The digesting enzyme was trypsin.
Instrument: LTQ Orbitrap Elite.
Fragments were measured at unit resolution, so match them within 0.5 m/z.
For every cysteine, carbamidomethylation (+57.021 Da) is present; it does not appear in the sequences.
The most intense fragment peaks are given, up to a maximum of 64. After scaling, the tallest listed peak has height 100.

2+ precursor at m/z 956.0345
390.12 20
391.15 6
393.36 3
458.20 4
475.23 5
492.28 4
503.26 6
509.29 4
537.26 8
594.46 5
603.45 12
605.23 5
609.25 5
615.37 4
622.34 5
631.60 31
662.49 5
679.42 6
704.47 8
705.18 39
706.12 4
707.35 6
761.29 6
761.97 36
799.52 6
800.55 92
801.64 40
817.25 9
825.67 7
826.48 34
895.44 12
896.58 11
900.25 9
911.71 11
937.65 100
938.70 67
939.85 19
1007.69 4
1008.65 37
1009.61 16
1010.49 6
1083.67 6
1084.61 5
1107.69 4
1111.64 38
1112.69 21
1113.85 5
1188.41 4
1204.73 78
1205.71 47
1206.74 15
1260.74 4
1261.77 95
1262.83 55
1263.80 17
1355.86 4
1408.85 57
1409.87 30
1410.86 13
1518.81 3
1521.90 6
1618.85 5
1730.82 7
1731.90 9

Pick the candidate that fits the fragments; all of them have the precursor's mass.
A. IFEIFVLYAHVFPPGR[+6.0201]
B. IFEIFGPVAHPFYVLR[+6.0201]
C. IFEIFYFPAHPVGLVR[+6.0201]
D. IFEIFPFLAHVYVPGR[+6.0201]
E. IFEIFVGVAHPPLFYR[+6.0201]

B = IFEIFGPVAHPFYVLR[+6.0201].

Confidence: 99%
Labelled peaks: 390.12 -> b3, 391.15 -> b3 isotope, 393.36 -> y3, 475.23 -> a4, 503.26 -> b4, 622.34 -> a5, 631.60 -> y11++, 679.42 -> a6, 705.18 -> y12++, 707.35 -> b6, 800.55 -> y6, 801.64 -> y6 isotope, 817.25 -> y14-H2O++, 937.65 -> y7, 938.70 -> y7 isotope, 1008.65 -> y8, 1009.61 -> y8 isotope, 1083.67 -> a10, 1107.69 -> y9, 1111.64 -> b10, 1112.69 -> b10 isotope, 1204.73 -> y10, 1205.71 -> y10 isotope, 1261.77 -> y11, 1262.83 -> y11 isotope, 1355.86 -> b12, 1408.85 -> y12, 1409.87 -> y12 isotope, 1518.81 -> b13, 1521.90 -> y13